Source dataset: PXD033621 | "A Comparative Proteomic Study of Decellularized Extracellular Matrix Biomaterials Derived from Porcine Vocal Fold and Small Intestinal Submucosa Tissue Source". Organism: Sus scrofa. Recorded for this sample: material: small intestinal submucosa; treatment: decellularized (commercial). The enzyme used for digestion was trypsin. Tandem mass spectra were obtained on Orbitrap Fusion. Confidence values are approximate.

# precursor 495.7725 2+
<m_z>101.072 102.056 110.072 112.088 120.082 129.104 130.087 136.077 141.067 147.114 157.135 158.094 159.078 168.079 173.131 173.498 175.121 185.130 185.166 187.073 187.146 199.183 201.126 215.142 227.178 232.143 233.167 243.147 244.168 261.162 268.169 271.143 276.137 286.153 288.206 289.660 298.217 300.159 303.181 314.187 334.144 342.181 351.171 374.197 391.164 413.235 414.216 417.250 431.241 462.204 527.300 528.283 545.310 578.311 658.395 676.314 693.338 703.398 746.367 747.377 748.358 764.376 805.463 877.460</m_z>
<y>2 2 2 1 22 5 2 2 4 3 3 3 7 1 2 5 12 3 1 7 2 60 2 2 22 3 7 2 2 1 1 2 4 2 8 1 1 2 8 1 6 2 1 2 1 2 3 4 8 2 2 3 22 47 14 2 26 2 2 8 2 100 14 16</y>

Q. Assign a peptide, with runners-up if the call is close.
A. LLADFQAGR - firm, 99%

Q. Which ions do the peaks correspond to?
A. Imm-Q at 101.07 | Imm-R-NH3 at 112.09 | Imm-F at 120.08 | int. LA-CO at 157.14 | y1-NH3 at 158.09 | int. AD-CO at 159.08 | y1 at 175.12 | int. LA at 185.13 | int. AD at 187.07 | a2 at 199.18 | b2 at 227.18 | y2 at 232.14 | int. FQ at 276.14 | y3-NH3 at 286.15 | y5 2+ at 289.66 | b3 at 298.22 | int. LAD at 300.16 | y3 at 303.18 | int. ADF at 334.14 | int. DFQ at 391.16 | y4-NH3 at 414.22 | y4 at 431.24 | int. ADFQ at 462.20 | y5 at 578.31 | y6-NH3 at 676.31 | y6 at 693.34 | y7-H2O at 746.37 | y7 at 764.38 | y8 at 877.46